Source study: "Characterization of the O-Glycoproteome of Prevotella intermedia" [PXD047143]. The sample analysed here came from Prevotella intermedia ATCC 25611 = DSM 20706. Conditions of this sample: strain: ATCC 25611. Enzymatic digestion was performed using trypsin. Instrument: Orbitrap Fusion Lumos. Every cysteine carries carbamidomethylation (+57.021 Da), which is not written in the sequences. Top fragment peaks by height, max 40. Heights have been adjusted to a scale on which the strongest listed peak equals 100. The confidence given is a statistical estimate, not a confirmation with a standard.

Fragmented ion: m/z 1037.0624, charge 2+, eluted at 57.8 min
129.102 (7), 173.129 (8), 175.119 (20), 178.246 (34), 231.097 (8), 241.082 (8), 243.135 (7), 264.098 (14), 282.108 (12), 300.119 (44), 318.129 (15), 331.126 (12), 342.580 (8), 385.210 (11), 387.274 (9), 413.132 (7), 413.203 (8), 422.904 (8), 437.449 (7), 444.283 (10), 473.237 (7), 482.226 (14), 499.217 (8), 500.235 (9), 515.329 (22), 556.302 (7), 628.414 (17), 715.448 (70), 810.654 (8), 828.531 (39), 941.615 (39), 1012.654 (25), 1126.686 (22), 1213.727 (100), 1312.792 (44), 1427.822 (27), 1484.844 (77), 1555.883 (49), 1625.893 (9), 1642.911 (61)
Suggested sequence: ETSLSAGDVSNALISLGAIVR
Chance of being right: 99%
Modified residues: none; Molecular formula: C88H153N25O32; Bonds covered: 17 of 20
Annotated peaks:
1213.727,y12
1484.844,y15
715.448,y7
1642.911,y17
1555.883,y16
1312.792,y13
300.119,b3-H2O
941.615,y9
828.531,y8
1427.822,y14
1012.654,y10
1126.686,y11
515.329,y5
175.119,y1
628.414,y6
318.129,b3
331.126,internal SAGD
1625.893,y17-NH3
387.274,y3
500.235,b5-H2O
413.203,b4-H2O
231.097,b2